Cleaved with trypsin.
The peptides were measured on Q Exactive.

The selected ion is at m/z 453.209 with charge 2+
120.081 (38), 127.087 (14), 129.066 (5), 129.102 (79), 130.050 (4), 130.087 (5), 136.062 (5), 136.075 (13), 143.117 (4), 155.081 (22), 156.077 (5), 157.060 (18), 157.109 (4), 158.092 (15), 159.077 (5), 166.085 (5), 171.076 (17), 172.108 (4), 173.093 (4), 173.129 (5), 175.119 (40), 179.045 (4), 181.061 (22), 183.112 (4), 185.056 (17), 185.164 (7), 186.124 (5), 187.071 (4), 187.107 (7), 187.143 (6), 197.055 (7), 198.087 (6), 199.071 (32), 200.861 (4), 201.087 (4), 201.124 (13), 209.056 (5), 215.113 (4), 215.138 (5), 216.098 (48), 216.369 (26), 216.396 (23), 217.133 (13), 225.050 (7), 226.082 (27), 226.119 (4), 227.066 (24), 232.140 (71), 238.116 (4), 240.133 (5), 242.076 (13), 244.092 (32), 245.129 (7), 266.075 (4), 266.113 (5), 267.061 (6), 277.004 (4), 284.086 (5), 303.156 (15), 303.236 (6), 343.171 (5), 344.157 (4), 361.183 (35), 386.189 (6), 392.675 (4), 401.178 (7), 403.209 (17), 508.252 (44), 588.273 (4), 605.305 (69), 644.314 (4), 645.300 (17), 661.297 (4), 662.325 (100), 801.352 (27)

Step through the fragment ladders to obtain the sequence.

The uncharged mass of the precursor at m/z 453.209 (2+) is 904.403 Da.

The y series is read from the C-terminus and starts from water plus a proton (19.018):
y1 175.119: +156.101 = R
y2 232.140: +57.021 = G
y3 361.183: +129.043 = E
y4 508.252: +147.069 = F
y5 605.305: +97.053 = P
y6 662.325: +57.020 = G
From the last y ion to the intact peptide (MH+): 243.09 = a mass that would fit D + Q, or E + N, or G + W

So far the sequence reads {243.09}GPFEGR, with masses in place of the unread parts.

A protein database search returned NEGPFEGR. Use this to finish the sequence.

243.09 Da is NE, whose residues add up to 243.086.
Calculated mass 904.404 Da; observed 904.403 Da.

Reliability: confident
Peak annotations: [(662.325, "y6"), (232.140, "y2"), (605.305, "y5"), (216.098, "a2"), (508.252, "y4"), (175.119, "y1"), (120.081, "F immonium"), (361.183, "y3"), (244.092, "b2"), (226.082, "b2-H2O"), (227.066, "b2-NH3"), (155.081, "GP internal"), (645.300, "y6-NH3"), (303.156, "y5 2+"), (158.092, "y1-NH3"), (127.087, "GP-CO internal"), (217.133, "PF-CO internal"), (245.129, "PF internal"), (284.086, "b3-NH3"), (159.077, "EG-CO internal"), (343.171, "y3-H2O"), (187.071, "EG internal"), (157.109, "y1-H2O"), (215.113, "y2-NH3"), (588.273, "y5-NH3"), (344.157, "y3-NH3"), (644.314, "y6-H2O")]